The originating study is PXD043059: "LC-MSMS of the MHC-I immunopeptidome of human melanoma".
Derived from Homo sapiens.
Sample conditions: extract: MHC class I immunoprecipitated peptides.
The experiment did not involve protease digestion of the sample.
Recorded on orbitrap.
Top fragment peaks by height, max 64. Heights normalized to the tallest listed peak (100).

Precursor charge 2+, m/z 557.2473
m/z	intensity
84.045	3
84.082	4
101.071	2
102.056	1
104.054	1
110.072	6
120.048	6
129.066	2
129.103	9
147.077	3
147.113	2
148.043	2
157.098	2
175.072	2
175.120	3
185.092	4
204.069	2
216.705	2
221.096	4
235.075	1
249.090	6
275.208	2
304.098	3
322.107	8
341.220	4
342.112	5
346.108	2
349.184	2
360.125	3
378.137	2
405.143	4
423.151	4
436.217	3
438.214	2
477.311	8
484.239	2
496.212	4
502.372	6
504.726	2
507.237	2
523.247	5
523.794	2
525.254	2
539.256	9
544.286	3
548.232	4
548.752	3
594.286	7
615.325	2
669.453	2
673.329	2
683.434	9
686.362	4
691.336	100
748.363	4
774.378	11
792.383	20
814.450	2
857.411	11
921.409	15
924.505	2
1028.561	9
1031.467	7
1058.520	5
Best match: SSM[Oxidation]TPASSSSR (near certain, 99%)
Modifications: oxidation on M3
Chemical formula: C41H72N14O20S
Monoisotopic mass: 1112.4768 Da
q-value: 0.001
Taxon: Homo sapiens
Precursor neutral mass: 1112.480 Da
Order taken from the database: none
Assignments: y7 at 691.336, y8 at 792.383, y9-18 at 921.409, y8-18 at 774.378, b3 at 322.107, y6 at 594.286, M[Oxidation]T internal at 249.090, y5 at 523.247, b4 at 423.151, b4-18 at 405.143, M[Oxidation]T-28 internal at 221.096, y1 at 175.120, a2 at 147.077, y4 at 436.217, b3-18 at 304.098, y7-18 at 673.329, b2 at 175.072, y10-18^2+ at 504.726, y3 at 349.184, immonium M at 104.054, SM[Oxidation] internal at 235.075